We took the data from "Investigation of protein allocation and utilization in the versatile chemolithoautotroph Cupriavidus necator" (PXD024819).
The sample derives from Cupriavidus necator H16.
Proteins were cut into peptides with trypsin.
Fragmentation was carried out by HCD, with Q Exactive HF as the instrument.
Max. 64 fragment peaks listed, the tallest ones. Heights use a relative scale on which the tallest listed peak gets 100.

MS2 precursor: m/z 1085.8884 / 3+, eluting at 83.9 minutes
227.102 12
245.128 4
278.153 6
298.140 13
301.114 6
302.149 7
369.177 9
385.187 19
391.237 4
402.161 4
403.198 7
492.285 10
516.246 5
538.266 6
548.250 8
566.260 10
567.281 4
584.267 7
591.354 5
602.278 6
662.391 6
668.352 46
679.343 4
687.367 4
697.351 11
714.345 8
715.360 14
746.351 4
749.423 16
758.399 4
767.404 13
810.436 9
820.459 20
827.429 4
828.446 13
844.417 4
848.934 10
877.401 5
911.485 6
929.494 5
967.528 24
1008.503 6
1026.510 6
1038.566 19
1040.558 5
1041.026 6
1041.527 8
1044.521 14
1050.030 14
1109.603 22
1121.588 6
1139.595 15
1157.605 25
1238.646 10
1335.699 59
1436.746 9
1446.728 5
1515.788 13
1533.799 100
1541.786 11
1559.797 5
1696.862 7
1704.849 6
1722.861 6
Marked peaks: y_15 1533.799, y_13 1335.699, y_13(2+) 668.352, b_11 1157.605, y_9 967.528, y_11 1109.603, y_8 820.459, y_10 1038.566, y_7 749.423, b_11-H2O 1139.595, y_20(2+) 1050.030, b_7 715.360, b_10 1044.521, b_8 828.446, y_15-H2O 1515.788, y_15(2+) 767.404, internal-PEA 298.140, internal-PE 227.102, b_7-H2O 697.351, b_15-H2O 1541.786, y_12 1238.646, y_4 492.285, y_16(2+) 848.934, internal-PFGTY 566.260, y_14 1436.746, b_8-H2O 810.436, internal-PEAA 369.177, y_20-H2O(2+) iso1 1041.527, internal-PFG 302.149, internal-PFGT 403.198, y_16 1696.862, b_6-H2O 584.267, b_16-H2O 1704.849, y_6 662.391, b_6 602.278, b_10-H2O 1026.510, y_2 278.153, b_16 1722.861, y_20-H2O(2+) 1041.026, b_3 301.114, b_9-H2O 911.485, y_5 591.354, b_15 1559.797, internal-PEAAF 516.246, b_9 929.494, a_7 687.367, b_4 402.161, internal-PTPEAA 567.281, y_3 391.237, internal-PF 245.128, y_15-H2O(2+) 758.399
Best candidate: GN(deam)QTSLLLTDLPFGTYPTPEAAFASAVTLMK, 90% or GNQ(deam)TSLLLTDLPFGTYPTPEAAFASAVTLMK, 5%
Same sequence; the site is what is uncertain.
Molecular formula: C148H231N33O47S; Mass error: +0.4 ppm; Bonds covered: 23 of 30; Precursor neutral mass: 3254.643 Da